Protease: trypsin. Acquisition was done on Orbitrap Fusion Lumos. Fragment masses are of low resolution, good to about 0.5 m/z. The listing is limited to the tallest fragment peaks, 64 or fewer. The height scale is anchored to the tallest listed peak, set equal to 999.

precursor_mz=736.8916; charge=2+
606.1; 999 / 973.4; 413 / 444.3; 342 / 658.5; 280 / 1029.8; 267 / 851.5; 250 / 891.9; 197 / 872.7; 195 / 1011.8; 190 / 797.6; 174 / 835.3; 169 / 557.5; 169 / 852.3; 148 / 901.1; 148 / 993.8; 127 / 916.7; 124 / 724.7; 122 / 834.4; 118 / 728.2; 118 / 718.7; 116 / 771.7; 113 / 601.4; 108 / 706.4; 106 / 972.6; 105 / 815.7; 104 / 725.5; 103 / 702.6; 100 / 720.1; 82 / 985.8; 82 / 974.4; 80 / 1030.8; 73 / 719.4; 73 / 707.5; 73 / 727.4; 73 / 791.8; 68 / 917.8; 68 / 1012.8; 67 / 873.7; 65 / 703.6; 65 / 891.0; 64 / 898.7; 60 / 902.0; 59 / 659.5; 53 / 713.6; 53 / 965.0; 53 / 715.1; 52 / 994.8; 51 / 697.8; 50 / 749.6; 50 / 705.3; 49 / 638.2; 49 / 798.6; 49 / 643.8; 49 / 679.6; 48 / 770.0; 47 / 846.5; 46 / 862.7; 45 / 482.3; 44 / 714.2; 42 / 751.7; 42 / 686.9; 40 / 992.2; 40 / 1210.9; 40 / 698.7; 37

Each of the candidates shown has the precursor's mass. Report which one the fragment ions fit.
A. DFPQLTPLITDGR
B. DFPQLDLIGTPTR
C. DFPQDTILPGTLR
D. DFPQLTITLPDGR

The answer is DFPQLTITLPDGR, option D. Matched b and y ions per candidate: 9 for A, 7 for B, 5 for C and 14 for D.

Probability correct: 99%
Explained peaks: 606.1 y11^2+, 444.3 y4, 658.5 y6, 1029.8 b9, 872.7 y8, 1011.8 b9-18, 797.6 b7-18, 557.5 y5, 916.7 b8, 728.2 precursor-18^2+, 771.7 y7, 601.4 b5, 815.7 b7, 702.6 b6, 985.8 y9, 1030.8 b9 iso1, 917.8 b8 iso1, 873.7 y8 iso1, 898.7 b8-18, 659.5 y6 iso1, 679.6 y12^2+, 1210.9 y11